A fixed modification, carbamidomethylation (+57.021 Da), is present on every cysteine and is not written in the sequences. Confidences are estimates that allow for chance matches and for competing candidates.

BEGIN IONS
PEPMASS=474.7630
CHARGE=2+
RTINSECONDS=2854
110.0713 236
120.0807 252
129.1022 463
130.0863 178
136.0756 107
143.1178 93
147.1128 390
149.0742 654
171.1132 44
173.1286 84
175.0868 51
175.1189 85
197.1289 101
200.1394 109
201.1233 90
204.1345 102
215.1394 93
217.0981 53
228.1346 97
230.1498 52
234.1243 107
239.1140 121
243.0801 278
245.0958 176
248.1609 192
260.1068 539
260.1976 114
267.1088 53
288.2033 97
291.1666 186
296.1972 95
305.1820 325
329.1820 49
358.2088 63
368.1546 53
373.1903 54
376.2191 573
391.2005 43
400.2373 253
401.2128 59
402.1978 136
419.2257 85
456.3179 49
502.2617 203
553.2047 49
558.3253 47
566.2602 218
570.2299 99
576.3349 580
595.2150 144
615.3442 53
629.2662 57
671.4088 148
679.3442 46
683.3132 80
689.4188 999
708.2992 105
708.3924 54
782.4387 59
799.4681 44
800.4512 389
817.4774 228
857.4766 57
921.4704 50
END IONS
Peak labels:
- y1 +K, 147.1128
- y2 +T, 248.1609
- y3 +G, 305.1820
- y4 +A, 376.2191
- y6 +TV, 576.3349
- y7 +L, 689.4188
- y8 +Q, 817.4774
- b2 +MQ, 260.1068
- b3 +L, 373.1903
- y1-H2O, 129.1022
- y1-NH3, 130.0863
- y2-H2O, 230.1498
- y4-H2O, 358.2088
- y6-H2O, 558.3253
- y7-H2O, 671.4088
- y8-H2O, 799.4681
- y8-NH3, 800.4512
- y8-H2O++, 400.2373
- b2-NH3, 243.0801
- VA-CO internal, 143.1178
- VA internal, 171.1132
- TV-CO internal, 173.1286
- LT-H2O internal, 197.1289
- TV internal, 201.1233
- LT internal, 215.1394
- VAG internal, 228.1346
- TVAG internal, 329.1820
Rank 1: MQLTVAGTK
Match confidence: firm, 99%
Modifications: none; Chemical formula: C40H73N11O13S; Calculated mass: 947.5110 Da; Precursor mass error: +0.5 ppm; Backbone bonds with an ion: 7 of 8; Protein: Polyribonucleotide nucleotidyltransferase (pnp, A0A857DHG3); Position in protein: 176-184; Measured neutral mass: 947.511 Da; Residues the ladder does not order: T4-V5
Probably co-isolated: NFTHELIM[Oxidation]QSGK [z=3] - y2 204.1345, y3 291.1666, y4 419.2257, y5 566.2602, b5 629.2662, y6 679.3442, y8 921.4704

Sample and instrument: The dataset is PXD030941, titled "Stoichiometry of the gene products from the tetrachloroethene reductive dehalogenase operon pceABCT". The analysed material came from Dehalobacter restrictus. Cleavage enzyme: trypsin. MS/MS on Orbitrap Exploris 480, fragmentation by HCD.